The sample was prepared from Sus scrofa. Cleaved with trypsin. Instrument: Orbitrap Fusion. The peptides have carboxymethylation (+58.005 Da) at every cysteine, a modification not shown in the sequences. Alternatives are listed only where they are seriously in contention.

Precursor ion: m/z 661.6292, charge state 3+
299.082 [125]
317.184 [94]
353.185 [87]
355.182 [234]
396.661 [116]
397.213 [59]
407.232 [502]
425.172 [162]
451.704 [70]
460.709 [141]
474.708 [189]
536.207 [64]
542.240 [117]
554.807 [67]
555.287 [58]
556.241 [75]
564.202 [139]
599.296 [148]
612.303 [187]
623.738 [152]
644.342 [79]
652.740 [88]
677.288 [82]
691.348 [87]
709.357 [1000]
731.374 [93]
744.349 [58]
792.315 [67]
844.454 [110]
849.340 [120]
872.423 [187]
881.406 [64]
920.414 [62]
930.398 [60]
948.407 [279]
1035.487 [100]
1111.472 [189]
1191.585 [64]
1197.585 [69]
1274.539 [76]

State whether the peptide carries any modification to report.
Modified: yes (deamidation on N7).

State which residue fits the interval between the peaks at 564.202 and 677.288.
The spacing of 113.086 matches leucine or isoleucine (L/I), whose residue mass is 113.084.

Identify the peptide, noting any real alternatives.
CHAGHLN[Deamidated]GVYYPGGTYSK
Reliability: 0.99

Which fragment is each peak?
397.213 y3+ | 555.287 y5+ | 612.303 y6+ | 709.357 y7+ | 355.182 y7++ | 872.423 y8+ | 1035.487 y9+ | 1191.585 y11+ | 299.082 b2+ | 564.202 b5+ | 677.288 b6+ | 792.315 b7+ | 396.661 b7++ | 849.340 b8+ | 425.172 b8++ | 948.407 b9+ | 474.708 b9++ | 1111.472 b10+ | 556.241 b10++ | 1274.539 b11+ | 691.348 y7-H2O+ | 930.398 b9-H2O+ | 536.207 a5+ | 920.414 a9+

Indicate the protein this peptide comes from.
Fibrinogen gamma chain (FGG, A0A8D1JIK3), residues 366 to 383.

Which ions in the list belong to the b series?
b2, b5, b6, b7, b8, b9, b10 and b11.

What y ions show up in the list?
y3, y5, y6, y7, y8, y9 and y11.